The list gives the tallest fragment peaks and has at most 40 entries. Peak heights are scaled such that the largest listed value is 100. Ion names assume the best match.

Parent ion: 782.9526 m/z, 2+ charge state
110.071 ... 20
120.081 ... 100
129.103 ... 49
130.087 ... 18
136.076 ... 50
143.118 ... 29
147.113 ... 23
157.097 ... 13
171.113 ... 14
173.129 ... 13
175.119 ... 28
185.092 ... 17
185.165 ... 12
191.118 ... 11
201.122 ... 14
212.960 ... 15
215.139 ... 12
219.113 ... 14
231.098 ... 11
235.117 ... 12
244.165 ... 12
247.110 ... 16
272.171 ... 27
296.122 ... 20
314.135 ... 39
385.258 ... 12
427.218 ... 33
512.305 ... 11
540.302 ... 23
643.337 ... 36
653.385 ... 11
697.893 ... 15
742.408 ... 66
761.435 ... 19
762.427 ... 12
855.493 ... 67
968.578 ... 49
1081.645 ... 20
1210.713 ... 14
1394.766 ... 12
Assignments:
175.119 → y1
272.171 → y2
385.258 → y3
643.337 → y5
742.408 → y6
855.493 → y7
968.578 → y8
1081.645 → y9
1210.713 → y10
1394.766 → y12
697.893 → y12(2+)
171.113 → b2
143.118 → a2
296.122 → PSE-H2O internal
314.135 → PSE internal
427.218 → PSEL internal
540.302 → PSELL internal
653.385 → PSELLL internal
Top candidate: AVPSELLLVEEIPR
Match confidence: very strong, 99%
Mods: none
Matched intensity: 52%
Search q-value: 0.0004
Source protein: Malonate--CoA ligase ACSF3, mitochondrial (ACSF3, Q58DN7)
Position in protein: 545-558
Organism: Bos taurus
Measured neutral mass: 1563.891 Da
Peptide ends: one end was not made by the enzyme
Order taken from the database: A1-V2, P3-S4

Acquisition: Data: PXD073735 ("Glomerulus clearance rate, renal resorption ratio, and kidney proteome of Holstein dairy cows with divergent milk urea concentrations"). The sample was obtained from Bos taurus. The sample: strain: German Holstein; material: kidney cortex and medulla; medium: total mixed ration, 15% crude protein. Peptides were produced with trypsin as the protease. Instrument used: Q Exactive HF.